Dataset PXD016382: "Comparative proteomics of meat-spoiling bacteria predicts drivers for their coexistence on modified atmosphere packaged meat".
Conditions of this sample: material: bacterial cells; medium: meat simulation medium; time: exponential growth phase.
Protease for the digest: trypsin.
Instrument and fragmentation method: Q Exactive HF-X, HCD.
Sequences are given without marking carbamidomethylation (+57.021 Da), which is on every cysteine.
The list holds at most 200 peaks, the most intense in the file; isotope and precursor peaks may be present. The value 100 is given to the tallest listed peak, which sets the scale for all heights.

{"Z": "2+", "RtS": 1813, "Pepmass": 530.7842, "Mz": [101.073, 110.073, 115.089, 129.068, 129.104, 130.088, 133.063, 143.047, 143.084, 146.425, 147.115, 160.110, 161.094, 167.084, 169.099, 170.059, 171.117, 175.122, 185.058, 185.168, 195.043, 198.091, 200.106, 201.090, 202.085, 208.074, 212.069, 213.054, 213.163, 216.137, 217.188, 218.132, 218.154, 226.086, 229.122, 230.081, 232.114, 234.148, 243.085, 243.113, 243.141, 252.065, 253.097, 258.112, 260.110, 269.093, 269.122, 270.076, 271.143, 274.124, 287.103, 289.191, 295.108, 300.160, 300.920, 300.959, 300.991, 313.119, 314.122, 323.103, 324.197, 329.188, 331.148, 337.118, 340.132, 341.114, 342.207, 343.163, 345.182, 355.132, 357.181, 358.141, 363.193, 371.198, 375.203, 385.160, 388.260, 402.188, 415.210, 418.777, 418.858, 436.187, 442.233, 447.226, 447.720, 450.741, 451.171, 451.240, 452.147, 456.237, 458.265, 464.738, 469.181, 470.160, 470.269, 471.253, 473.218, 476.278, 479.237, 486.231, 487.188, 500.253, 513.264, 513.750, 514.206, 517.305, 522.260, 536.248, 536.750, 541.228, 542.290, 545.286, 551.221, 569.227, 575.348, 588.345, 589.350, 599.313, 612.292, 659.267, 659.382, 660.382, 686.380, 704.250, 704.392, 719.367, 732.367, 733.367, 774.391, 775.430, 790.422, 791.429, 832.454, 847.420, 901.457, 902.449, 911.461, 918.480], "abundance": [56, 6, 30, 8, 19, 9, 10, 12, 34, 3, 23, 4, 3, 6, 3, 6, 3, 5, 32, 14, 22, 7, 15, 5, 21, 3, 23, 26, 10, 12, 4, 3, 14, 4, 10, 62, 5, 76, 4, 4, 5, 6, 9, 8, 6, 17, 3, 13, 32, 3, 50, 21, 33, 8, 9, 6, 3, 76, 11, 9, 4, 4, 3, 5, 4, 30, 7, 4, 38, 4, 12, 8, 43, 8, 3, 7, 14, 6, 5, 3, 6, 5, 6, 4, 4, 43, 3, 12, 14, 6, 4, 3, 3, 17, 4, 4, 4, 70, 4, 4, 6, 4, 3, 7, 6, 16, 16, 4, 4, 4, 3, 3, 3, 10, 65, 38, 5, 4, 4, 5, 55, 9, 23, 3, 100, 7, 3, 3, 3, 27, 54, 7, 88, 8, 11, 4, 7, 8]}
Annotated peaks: 147.115 y1 +K; 218.154 y2 +A; 289.191 y3 +A; 388.260 y4 +V; 517.305 y5 +E; 588.345 y6 +A; 659.382 y7 +A; 790.422 y8 +M; 918.480 y9 +Q; 143.084 b2 +AA; 271.143 b3 +Q; 402.188 b4 +M; 473.218 b5 +A; 129.104 y1-H2O; 130.088 y1-NH3; 901.457 y9-NH3; 450.741 y9-H2O^2+; 385.160 b4-NH3; 115.089 a2; 274.124 MAA internal; 300.160 AEV internal; 331.148 AQM internal; 371.198 AAEV internal; 101.073 imm Q; 451.240 y9-H2O^2+ M+1; 589.350 y6 M+1; 660.382 y7 M+1; 791.429 y8 M+1
Proposed sequence: AAQMAAEVAAK - confident
Explained intensity: 27%
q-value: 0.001
From protein: Small ribosomal subunit protein uS11 (rpsK, A0A2R7ZU41)
Precursor neutral mass: 1059.554 Da
Termini: one end was not made by the enzyme